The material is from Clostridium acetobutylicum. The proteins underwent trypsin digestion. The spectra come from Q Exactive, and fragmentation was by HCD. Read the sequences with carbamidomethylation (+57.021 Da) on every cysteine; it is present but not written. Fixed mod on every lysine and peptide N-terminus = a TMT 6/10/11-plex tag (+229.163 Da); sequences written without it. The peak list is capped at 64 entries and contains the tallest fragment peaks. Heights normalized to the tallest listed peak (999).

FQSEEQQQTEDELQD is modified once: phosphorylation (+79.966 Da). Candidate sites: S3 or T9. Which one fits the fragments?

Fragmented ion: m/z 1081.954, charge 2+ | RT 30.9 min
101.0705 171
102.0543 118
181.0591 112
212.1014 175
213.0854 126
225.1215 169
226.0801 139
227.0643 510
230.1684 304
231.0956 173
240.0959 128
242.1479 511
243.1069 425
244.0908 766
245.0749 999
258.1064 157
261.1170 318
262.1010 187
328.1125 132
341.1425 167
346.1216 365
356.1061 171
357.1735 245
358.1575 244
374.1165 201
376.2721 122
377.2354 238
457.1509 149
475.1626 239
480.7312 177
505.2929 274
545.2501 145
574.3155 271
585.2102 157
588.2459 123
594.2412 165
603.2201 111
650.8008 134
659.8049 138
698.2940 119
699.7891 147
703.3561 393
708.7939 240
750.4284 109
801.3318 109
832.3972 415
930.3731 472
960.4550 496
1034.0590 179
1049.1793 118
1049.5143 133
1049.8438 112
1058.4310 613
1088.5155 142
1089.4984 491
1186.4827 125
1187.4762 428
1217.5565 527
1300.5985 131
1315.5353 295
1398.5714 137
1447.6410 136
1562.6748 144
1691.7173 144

The site is S3: FQS(ph)EEQQQTEDELQD. A fit to b5 at 930.3731, b6 at 1058.4310 and b7 at 1186.4827 is obtained with S3 and not with T9.

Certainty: 99%
Labelled peaks: 262.10: y2 | 377.24: b1 | 505.29: b2 | 801.33: b4 | 930.37: b5 | 1058.43: b6 | 1186.48: b7 | 244.09: y2-H2O | 245.07: y2-NH3 | 357.17: y3-H2O | 358.16: y3-NH3 | 574.32: b3-H3PO4 | 703.36: b4-H3PO4 | 832.40: b5-H3PO4 | 960.46: b6-H3PO4 | 1088.52: b7-H3PO4 | 1398.57: b9-NH3 | 328.11: internal TED-H2O | 346.12: internal TED | 356.11: internal EDE-H2O | 374.12: internal EDE | 475.16: internal TEDE | 101.07: Q immonium | 102.05: E immonium | 230.17: intact tag